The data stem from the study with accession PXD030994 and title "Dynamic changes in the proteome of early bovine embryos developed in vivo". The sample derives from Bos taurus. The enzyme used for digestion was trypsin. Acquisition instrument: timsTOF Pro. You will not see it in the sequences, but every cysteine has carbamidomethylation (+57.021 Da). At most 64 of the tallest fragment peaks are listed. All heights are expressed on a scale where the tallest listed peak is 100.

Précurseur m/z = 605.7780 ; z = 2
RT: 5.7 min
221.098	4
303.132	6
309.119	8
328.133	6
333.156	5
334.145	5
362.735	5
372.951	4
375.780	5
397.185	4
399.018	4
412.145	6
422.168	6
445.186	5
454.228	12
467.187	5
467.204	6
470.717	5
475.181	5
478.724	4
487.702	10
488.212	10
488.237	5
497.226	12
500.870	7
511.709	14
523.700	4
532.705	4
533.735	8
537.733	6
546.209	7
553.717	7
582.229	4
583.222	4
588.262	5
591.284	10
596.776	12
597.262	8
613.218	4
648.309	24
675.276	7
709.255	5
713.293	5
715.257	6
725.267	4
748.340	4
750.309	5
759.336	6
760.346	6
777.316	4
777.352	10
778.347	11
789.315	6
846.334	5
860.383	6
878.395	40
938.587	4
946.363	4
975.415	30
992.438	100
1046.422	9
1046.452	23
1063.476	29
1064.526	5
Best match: FANTEGHSYGK
Confidence: secure
Formula: C53H75N15O18
Calculated monoisotopic mass: 1209.5415 Da
Error: -0.0 ppm
Bond coverage: 7 of 10
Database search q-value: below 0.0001
Protein's organism: Bos taurus
Precursor neutral mass: 1209.541 Da
Interpreted peaks:
221.098	4 ?
303.132	6 ?
309.119	8 ?
328.133	6 ?
333.156	5 b3
334.145	5 ?
362.735	5 ?
372.951	4 ?
375.780	5 ?
397.185	4 ?
399.018	4 ?
412.145	6 ?
422.168	6 ?
445.186	5 ?
454.228	12 y4
467.187	5 ?
467.204	6 ?
470.717	5 ?
475.181	5 ?
478.724	4 ?
487.702	10 ?
488.212	10 y9-17^2
488.237	5 ?
497.226	12 ?
500.870	7 ?
511.709	14 ?
523.700	4 ?
532.705	4 ?
533.735	8 ?
537.733	6 ?
546.209	7 ?
553.717	7 ?
582.229	4 ?
583.222	4 ?
588.262	5 ?
591.284	10 y5
596.776	12 precursor-18^2
597.262	8 precursor-17^2
613.218	4 ?
648.309	24 y6
675.276	7 ?
709.255	5 ?
713.293	5 ?
715.257	6 ?
725.267	4 ?
748.340	4 ?
750.309	5 ?
759.336	6 y7-18
760.346	6 ?
777.316	4 ?
777.352	10 y7
778.347	11 ?
789.315	6 ?
846.334	5 ?
860.383	6 y8-18
878.395	40 y8
938.587	4 ?
946.363	4 ?
975.415	30 y9-17
992.438	100 y9
1046.422	9 b10-18
1046.452	23 y10-17
1063.476	29 y10
1064.526	5 ?